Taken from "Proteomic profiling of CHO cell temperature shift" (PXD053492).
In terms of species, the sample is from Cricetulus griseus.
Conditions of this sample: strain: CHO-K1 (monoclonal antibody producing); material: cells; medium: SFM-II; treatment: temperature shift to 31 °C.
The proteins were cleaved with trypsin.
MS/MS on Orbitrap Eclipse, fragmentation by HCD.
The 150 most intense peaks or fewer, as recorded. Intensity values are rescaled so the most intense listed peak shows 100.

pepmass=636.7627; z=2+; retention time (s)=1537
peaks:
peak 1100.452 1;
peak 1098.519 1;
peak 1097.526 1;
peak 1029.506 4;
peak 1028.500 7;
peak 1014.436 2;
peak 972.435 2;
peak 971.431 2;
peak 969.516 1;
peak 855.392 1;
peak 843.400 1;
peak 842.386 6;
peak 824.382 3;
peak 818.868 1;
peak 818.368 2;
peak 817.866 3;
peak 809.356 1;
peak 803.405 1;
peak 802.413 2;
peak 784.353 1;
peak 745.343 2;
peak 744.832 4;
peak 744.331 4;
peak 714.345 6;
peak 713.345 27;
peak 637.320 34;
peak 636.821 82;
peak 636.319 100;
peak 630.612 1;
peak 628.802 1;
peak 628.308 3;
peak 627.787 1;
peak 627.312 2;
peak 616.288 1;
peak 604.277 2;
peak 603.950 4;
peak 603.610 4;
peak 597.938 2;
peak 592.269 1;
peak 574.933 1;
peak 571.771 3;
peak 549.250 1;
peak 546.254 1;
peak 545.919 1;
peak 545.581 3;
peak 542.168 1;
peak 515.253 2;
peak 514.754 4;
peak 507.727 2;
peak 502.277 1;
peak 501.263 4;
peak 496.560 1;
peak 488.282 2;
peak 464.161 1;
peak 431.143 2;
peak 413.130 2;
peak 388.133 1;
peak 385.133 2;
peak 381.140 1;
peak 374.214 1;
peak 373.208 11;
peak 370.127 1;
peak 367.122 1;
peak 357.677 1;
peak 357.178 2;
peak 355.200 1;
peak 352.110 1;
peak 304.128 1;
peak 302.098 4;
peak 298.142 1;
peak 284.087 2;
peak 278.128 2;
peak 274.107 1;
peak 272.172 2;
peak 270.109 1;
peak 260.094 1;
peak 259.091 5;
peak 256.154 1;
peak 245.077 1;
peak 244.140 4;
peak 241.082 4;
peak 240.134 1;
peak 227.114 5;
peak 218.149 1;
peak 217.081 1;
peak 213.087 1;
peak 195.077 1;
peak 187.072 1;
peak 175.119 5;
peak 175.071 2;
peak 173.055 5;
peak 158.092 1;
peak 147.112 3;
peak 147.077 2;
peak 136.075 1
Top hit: GDEEEPDGAPEK
Estimated probability: 0.99
Alternatives: none
Modifications: none; Calculated monoisotopic mass: 1271.5154 Da; Precursor error: -3.5 ppm; Bonds covered: 8 of 11; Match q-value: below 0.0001; Observed mass: 1271.511 Da; Residues the ladder does not order: G1-D2, G8-A9, P10-E11
Peaks accounted for:
713.35,y7
373.21,y3
842.39,y8
714.35,y7+i
173.06,b2
501.26,y5
302.10,b3
824.38,y8-H2O
147.11,y1
413.13,b4-H2O
971.43,y9
972.44,y9+i
431.14,b4
284.09,b3-H2O
357.18,y7^2
616.29,y6
388.13,int. EEE
355.20,y3-H2O
542.17,b5-H2O
357.68,y7^2+i
270.11,int. PDG
374.21,y3+i
370.13,int. EEE-H2O
274.11,a3